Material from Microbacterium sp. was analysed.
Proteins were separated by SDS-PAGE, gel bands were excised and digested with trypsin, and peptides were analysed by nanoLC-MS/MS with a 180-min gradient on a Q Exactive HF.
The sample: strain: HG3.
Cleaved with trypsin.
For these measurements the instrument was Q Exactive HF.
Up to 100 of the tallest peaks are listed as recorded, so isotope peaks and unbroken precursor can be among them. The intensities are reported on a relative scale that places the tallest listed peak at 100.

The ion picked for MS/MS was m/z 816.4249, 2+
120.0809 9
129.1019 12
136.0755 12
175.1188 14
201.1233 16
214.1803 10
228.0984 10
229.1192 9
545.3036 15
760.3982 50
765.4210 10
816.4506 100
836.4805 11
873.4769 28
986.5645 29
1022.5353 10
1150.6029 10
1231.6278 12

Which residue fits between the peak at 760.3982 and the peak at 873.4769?
For a gap of 113.0787, the match is leucine or isoleucine (L/I), with residue mass 113.0841.

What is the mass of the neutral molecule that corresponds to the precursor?
Evaluating 2 × (m/z − 1.00728) gives 1630.835 Da.

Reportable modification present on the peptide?
No modification to report.

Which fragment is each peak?
175.1188 y1
545.3036 y5
760.3982 y7
873.4769 y8
986.5645 y9
1231.6278 y11
229.1192 b2
201.1233 a2

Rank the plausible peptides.
1. DITANMLISQPSVSR (confidence 0.99)

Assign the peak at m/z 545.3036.
The ion y5 accounts for m/z 545.3036: the last 5 residues (PSVSR), charge 1+.

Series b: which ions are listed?
b2.

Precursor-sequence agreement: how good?
m/z calculated: 816.4247. Resulting error: +0.2 ppm.